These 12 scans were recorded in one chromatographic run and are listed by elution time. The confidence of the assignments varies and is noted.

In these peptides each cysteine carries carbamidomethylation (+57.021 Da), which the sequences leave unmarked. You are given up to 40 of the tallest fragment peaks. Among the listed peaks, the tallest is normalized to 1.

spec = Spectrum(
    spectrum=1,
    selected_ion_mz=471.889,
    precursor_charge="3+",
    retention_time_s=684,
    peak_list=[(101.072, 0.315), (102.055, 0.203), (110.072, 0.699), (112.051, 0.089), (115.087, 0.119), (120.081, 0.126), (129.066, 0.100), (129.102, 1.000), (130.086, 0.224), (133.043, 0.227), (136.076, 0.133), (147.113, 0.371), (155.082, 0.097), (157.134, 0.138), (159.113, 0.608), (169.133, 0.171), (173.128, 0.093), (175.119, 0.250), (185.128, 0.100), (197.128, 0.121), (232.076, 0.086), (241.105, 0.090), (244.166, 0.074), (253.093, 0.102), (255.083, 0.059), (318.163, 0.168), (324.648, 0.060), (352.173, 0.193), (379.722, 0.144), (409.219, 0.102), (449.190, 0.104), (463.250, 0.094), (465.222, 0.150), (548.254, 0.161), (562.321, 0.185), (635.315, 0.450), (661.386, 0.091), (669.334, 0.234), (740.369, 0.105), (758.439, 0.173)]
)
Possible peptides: {"IACNNTAGVDHNK": "probable, 85%"}
Formula: C56H92N20O21S | Calculated monoisotopic mass: 1412.6467 Da | Explained intensity: 39% | Bonds covered: 4 of 12 | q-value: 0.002 | Peptide ends: one end was not made by the enzyme
Marked peaks:
ion	m/z
y1-18	129.10
Imm-H	110.07
y1	147.11
y6	669.33
Imm-C(cam)	133.04
y1-17	130.09
a2	157.13
y7	740.37
b2	185.13

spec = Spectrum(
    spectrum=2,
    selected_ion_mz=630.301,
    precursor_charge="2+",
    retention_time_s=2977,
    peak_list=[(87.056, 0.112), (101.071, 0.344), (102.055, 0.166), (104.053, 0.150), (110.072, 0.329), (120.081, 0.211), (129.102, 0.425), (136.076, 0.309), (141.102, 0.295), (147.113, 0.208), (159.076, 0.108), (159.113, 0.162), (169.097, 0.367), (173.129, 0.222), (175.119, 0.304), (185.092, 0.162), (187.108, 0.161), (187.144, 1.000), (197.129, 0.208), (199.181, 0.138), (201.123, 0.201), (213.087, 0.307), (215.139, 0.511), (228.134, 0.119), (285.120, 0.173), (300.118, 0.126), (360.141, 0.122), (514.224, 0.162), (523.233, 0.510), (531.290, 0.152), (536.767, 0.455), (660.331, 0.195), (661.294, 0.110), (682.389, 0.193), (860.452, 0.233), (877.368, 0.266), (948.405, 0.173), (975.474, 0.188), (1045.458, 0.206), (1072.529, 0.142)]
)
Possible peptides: {"TLPASEFTQHE": "confident, 99%"}
Formula: C55H82N14O20 | Calculated monoisotopic mass: 1258.5830 Da | Explained intensity: 54% | Bonds covered: 6 of 10 | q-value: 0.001 | Protein's organism: Giardia intestinalis | Peptide ends: one end was not made by the enzyme
Marked peaks:
ion	m/z
a2	187.14
b2	215.14
y9^2	523.23
int(PA)	169.10
Imm-Q	101.07
Imm-H	110.07
int(PA-28)	141.10
y7	877.37
Imm-F	120.08
b2-18	197.13
y9	1045.46
b9	975.47
y8	948.41
y2	285.12
Imm-E	102.06
y4	514.22
y5	661.29
int(AS)	159.08

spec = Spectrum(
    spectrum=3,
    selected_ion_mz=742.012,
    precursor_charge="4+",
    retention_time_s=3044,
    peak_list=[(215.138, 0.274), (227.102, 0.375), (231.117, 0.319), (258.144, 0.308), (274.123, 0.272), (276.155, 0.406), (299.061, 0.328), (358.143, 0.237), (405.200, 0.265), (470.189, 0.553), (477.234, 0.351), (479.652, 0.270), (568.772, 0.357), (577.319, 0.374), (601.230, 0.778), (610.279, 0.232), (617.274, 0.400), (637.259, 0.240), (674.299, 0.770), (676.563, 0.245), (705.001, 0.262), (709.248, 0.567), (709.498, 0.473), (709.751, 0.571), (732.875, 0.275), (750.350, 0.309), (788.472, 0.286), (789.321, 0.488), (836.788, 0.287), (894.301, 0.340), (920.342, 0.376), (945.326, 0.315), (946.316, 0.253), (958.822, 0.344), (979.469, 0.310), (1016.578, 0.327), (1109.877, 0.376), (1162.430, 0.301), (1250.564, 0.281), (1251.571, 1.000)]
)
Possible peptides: {"MPEGADFGDEEDDDNKDEEDGPDEEK with a calcium ion in place of two protons (+37.947 Da); the site is not settled": "probable, 90%"}
Protein's organism: Giardia intestinalis
Marked peaks:
ion	m/z
b6	601.23
y6	674.30
y25^4 2nd isotope	709.75
y25^4	709.25
int(PEGAD)	470.19
y7	789.32
y25^4 isotope	709.50
y2	276.16
y5	617.27
b9	920.34
y16^2	958.82
y15^2	894.30
y25^3	945.33
y2-18	258.14
y10	1162.43
y14^2	836.79
y3	405.20
y11-17^2	637.26
b3	358.14

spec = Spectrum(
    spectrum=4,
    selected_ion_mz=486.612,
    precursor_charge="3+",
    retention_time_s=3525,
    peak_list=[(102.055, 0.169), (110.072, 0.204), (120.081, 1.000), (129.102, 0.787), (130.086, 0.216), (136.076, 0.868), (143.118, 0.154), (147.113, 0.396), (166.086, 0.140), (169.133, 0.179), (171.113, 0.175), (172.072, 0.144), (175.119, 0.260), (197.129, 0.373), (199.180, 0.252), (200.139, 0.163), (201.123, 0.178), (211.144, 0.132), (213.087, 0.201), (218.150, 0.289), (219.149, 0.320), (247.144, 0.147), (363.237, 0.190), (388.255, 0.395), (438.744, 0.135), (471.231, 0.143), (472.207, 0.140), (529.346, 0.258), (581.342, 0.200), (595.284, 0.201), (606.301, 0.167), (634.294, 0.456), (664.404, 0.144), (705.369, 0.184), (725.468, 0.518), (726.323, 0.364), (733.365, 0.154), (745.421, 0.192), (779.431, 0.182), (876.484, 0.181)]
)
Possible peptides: {"GNAKPLPDYLGIAK as its M+1 isotope": "confident, 99%"}
Formula: C67H109N17O19 | Calculated monoisotopic mass: 1455.8086 Da | Explained intensity: 39% | Bonds covered: 7 of 13 | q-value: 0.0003 | Protein's organism: Giardia intestinalis
Marked peaks:
ion	m/z
Imm-Y	136.08
y1-18	129.10
y1	147.11
y4	388.26
y2	218.15
y1-17	130.09
b6	581.34
y7	779.43
y8	876.48
y2-17	201.12
y2-18	200.14
y6	664.40
b2	172.07
y8^2	438.74

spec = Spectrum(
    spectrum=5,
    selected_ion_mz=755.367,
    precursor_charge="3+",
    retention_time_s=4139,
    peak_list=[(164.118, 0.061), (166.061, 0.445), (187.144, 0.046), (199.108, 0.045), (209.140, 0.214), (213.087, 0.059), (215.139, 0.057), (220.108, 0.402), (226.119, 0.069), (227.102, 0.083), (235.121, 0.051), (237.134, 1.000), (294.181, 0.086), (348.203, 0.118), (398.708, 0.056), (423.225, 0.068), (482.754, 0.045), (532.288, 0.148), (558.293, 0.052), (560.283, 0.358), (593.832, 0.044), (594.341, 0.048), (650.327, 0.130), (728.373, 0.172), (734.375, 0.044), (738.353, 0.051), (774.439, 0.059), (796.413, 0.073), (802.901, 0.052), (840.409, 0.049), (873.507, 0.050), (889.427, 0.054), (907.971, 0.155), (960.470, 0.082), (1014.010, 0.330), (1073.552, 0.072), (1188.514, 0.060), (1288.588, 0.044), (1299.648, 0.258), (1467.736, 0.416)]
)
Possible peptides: {"ASALPMSRCRMDLNDIAGQR as its M+2 isotope": "possible, 55%"}
Marked peaks:
ion	m/z
y16^2	960.47
b8-18	796.41
b8-18^2	398.71
y13^2	802.90

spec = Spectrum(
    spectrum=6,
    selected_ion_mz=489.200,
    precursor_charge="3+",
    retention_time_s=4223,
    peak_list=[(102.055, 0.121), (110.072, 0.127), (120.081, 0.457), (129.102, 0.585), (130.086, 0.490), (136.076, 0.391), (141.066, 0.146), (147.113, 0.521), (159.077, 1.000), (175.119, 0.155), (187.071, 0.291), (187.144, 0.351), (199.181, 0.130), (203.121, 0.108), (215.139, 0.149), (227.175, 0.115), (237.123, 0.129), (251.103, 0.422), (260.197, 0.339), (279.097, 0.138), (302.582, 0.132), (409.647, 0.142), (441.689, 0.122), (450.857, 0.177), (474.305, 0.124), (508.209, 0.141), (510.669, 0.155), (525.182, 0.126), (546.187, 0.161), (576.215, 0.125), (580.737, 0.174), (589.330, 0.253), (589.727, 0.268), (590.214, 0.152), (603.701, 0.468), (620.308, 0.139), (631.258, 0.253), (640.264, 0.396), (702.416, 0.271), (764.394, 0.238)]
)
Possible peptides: {"DATYDEICAEIK, carrying a calcium ion in place of two protons (+37.947 Da) at an undetermined site": "possible, 40%"}
Marked peaks:
ion	m/z
a2	159.08
y1-18	129.10
y1	147.11
y1-17	130.09
y10^2	640.26
Imm-Y	136.08
y2	260.20
b2	187.07
y10-18^2	631.26
y11^3	450.86
y9-18^2	580.74
y8^2	508.21
y5	620.31
Imm-E	102.06

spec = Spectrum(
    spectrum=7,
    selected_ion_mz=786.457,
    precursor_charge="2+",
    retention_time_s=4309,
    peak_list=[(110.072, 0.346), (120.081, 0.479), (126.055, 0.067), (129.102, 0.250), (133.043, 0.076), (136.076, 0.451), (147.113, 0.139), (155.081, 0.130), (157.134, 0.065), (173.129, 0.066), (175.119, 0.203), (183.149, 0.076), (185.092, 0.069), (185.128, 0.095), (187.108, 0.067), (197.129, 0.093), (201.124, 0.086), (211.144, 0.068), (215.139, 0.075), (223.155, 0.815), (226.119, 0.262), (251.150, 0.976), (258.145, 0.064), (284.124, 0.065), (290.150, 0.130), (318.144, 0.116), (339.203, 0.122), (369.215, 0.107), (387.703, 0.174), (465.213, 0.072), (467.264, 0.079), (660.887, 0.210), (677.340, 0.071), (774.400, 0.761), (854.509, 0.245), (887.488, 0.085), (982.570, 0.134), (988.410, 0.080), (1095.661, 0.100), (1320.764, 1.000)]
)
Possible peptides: {"HLPQIQPVQLLER as its M+1 isotope": "likely, 80%"}
Marked peaks:
ion	m/z
y11	1320.76
b2	251.15
a2	223.16
Imm-H	110.07
int(PQ)	226.12
y7	854.51
y11^2	660.89
y1	175.12
y8	982.57
int(LPQ)	339.20
y9	1095.66
int(PV)	197.13
int(PQIQ)	467.26
int(LP-28)	183.15
int(LP)	211.14

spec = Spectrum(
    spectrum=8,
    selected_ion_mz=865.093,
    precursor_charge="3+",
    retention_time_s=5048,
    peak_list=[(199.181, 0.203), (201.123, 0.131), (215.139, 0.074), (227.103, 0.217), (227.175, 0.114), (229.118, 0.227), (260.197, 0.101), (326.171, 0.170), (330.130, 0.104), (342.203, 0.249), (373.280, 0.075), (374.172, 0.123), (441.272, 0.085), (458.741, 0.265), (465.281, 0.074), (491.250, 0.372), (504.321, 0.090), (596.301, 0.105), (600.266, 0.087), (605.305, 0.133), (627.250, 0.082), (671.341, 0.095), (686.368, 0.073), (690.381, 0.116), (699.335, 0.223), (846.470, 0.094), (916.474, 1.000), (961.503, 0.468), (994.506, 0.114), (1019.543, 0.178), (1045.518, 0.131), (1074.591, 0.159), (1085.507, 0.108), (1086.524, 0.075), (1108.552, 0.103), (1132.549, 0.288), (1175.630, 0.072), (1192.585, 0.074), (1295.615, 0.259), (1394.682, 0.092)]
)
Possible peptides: {"DLLVQNNQCIVYSEPESEVISR as its M+1 isotope": "probable, 90%"}
Formula: C110H178N30O40S | Calculated monoisotopic mass: 2591.2537 Da | Explained intensity: 51% | Bonds covered: 10 of 21 | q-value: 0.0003 | Protein's organism: Giardia intestinalis
Marked peaks:
ion	m/z
y8	916.47
y10	1132.55
y8^2	458.74
y11	1295.62
b3	342.20
b2	229.12
int(EP)	227.10
int(LL-28)	199.18
y9	1045.52
a2	201.12
y6	690.38
int(LL)	227.18
b9	1085.51
y12	1394.68
b4	441.27

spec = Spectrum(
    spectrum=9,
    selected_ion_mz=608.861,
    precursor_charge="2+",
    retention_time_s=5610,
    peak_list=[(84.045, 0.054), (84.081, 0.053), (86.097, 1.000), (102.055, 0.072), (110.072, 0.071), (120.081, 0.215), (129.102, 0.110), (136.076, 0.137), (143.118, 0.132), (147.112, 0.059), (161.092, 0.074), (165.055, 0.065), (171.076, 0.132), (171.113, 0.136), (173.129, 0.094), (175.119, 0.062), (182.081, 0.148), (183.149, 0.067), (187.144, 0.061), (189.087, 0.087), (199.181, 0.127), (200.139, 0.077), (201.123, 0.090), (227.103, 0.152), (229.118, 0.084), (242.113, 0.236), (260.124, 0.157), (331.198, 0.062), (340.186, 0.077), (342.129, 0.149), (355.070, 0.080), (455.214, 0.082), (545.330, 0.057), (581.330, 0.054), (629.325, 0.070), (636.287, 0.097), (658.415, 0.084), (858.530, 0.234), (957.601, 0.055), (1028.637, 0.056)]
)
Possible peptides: {"TSAVSILADIVK": "confident, 99%"}
Formula: C54H97N13O18 | Calculated monoisotopic mass: 1215.7075 Da | Explained intensity: 60% | Bonds covered: 6 of 11 | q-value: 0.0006 | Protein's organism: Giardia intestinalis | Peptide ends: one end was not made by the enzyme
Marked peaks:
ion	m/z
Imm-L/I	86.10
b3-18	242.11
y8	858.53
b3	260.12
int(AV)	171.11
int(AV-28)	143.12
b2-18	171.08
y1-18	129.10
int(SI-28)	173.13
int(SI)	201.12
b2	189.09
y6	658.42
int(DI)	229.12
a2	161.09
y1	147.11
y5	545.33
y10	1028.64
y9	957.60
Imm-K-17	84.08

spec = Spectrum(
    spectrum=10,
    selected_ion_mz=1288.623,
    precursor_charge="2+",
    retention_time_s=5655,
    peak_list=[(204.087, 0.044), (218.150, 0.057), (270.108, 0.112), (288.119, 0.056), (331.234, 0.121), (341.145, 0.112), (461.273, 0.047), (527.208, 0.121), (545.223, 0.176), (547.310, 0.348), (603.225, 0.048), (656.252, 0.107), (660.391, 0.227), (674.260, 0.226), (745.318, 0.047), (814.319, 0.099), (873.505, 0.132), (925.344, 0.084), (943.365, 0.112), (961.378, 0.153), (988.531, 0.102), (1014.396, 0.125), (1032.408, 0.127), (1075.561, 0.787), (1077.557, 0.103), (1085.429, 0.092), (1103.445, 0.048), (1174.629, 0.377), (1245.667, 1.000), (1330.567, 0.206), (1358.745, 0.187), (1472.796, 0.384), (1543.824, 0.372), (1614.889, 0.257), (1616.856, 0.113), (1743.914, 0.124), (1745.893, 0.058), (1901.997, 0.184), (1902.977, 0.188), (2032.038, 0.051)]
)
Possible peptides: {"ADTAGEEGTEAANIAVSDNVISELAK as its M+1 isotope": "confident, 99%"}
Formula: C106H175N29O45 | Calculated monoisotopic mass: 2574.2297 Da | Explained intensity: 89% | Bonds covered: 17 of 25 | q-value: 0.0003 | Protein's organism: Giardia intestinalis
Marked peaks:
ion	m/z
y12	1245.67
y10	1075.56
y14	1472.80
y11	1174.63
y15	1543.82
y5	547.31
y16	1614.89
y6	660.39
b7	674.26
b14	1330.57
y13	1358.75
y19	1902.00
b6	545.22
b10	961.38
y8	873.51
b11	1032.41
b11-18	1014.40
y17	1743.91
y3	331.23
b6-18	527.21
b10-18	943.37
b4-18	341.15
b3-18	270.11
b7-18	656.25
y9	988.53
b9-18	814.32
b12-18	1085.43
y2	218.15
b3	288.12
b12	1103.45

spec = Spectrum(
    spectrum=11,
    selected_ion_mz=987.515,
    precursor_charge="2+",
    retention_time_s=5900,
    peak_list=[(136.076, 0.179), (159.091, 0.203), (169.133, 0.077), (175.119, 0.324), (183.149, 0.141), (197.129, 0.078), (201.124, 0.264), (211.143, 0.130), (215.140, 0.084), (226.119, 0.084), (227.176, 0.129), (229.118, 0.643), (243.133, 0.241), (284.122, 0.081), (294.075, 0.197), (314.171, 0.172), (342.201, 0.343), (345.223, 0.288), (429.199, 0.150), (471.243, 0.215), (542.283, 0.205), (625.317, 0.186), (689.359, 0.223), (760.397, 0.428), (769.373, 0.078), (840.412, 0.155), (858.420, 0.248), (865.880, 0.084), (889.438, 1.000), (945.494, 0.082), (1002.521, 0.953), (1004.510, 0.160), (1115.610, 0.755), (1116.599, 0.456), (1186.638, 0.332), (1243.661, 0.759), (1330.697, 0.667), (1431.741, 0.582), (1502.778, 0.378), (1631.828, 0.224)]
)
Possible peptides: {"DLIEATSGALIEANTEGIR as its M+1 isotope": "confident, 99%"}
Formula: C83H141N23O32 | Calculated monoisotopic mass: 1972.0113 Da | Explained intensity: 82% | Bonds covered: 14 of 18 | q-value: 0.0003 | Protein's organism: Giardia intestinalis
Marked peaks:
ion	m/z
y8	889.44
y9	1002.52
y12	1243.66
y10	1115.61
y13	1330.70
b2	229.12
y14	1431.74
y7	760.40
y15	1502.78
b3	342.20
y11	1186.64
y1	175.12
y3	345.22
a2	201.12
b9	858.42
int(IE)	243.13
y16	1631.83
y6	689.36
b4	471.24
b5	542.28
b6-18	625.32
int(IEA)	314.17
b9-18	840.41
int(LI)	227.18
int(IE-28)	215.14
b8-18	769.37

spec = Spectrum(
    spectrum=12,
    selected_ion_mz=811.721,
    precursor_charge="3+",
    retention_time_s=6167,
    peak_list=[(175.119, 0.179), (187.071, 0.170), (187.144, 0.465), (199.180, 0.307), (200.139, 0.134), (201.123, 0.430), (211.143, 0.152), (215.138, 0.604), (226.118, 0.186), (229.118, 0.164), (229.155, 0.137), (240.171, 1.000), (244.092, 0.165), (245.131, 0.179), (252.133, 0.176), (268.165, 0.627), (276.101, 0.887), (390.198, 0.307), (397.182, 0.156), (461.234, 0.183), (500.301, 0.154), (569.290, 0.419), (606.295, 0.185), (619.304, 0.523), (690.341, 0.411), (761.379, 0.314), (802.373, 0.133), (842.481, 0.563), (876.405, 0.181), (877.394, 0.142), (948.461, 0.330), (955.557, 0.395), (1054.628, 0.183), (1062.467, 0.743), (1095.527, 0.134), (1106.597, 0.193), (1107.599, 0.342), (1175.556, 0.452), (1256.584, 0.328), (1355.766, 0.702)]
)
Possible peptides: {"TLFDQYGGFNIIDADAASAANEK as its M+2 isotope": "probable, 90%"}
Formula: C107H159N27O38 | Calculated monoisotopic mass: 2430.1339 Da | Explained intensity: 34% | Bonds covered: 9 of 22 | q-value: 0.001 | Protein's organism: Giardia intestinalis
Marked peaks:
ion	m/z
y11	1062.47
b2	215.14
y6	619.30
a2	187.14
y12	1175.56
y7	690.34
b11	1256.58
y8	761.38
y3	390.20
y4	461.23
y9	876.41

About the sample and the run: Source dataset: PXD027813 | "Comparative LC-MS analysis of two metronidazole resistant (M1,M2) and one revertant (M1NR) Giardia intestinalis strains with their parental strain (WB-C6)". The sample comes from Giardia lamblia ATCC 50803. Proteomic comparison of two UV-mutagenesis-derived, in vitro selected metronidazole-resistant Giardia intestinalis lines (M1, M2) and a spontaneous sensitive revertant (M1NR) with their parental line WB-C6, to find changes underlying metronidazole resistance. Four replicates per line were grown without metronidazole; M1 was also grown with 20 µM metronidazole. The sample: material: trophozoite cells; medium: TYI-S-33; strain: WB-C6; genotype: parental, metronidazole sensitive. enzyme=trypsin. Mass spectrometer Q Exactive Plus, fragmentation HCD.